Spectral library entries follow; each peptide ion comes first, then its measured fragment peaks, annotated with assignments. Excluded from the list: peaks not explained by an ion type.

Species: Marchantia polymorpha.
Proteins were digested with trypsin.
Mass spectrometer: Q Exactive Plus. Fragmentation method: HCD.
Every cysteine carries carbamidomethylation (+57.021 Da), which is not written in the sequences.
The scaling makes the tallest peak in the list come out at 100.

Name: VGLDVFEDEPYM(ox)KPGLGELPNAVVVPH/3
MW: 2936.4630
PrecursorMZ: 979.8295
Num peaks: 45
110.0712 7 imm(H)
120.0806 3 imm(F)
129.1018 5 a2
136.0754 5 imm(Y)
156.0763 23 y1
157.0964 4 b2
187.1066 3 int(DV-CO)
212.1021 4 int(PN)
215.1016 2 int(DV)
229.1166 2 int(LD)
235.1182 35 y2-H2O
247.1433 2 int(VF)
253.1286 100 y2
270.1800 4 b3
276.1361 3 int(M(ox)K)
277.1169 3 int(FE)
283.1389 6 int(PNA)
286.1386 10 int(GLD)
352.1965 10 y3
357.2118 5 a4
367.1952 2 b4-H2O
382.2053 6 int(PNAV)
385.2068 30 b4
408.1572 4 int(PYM(ox))
416.7355 5 y8++
451.2657 4 y4
456.2807 10 a5
481.2756 6 int(PNAVV)
484.2742 7 b5
536.2518 6 int(PYM(ox)K)
567.3124 3 int(PGLGEL)
580.3438 8 int(PNAVVV)
631.3401 3 b6
742.3804 3 b7-H2O
832.4643 10 y8
875.4065 4 b8
967.5106 7 y18++
1004.4615 5 b9
1032.0359 2 y19++
1053.5009 3 b19++
1089.5483 4 y20++
1131.6099 3 y11
1154.0631 4 y21++
1227.6058 8 y22++
1398.7758 7 y14
Match confidence: 0.95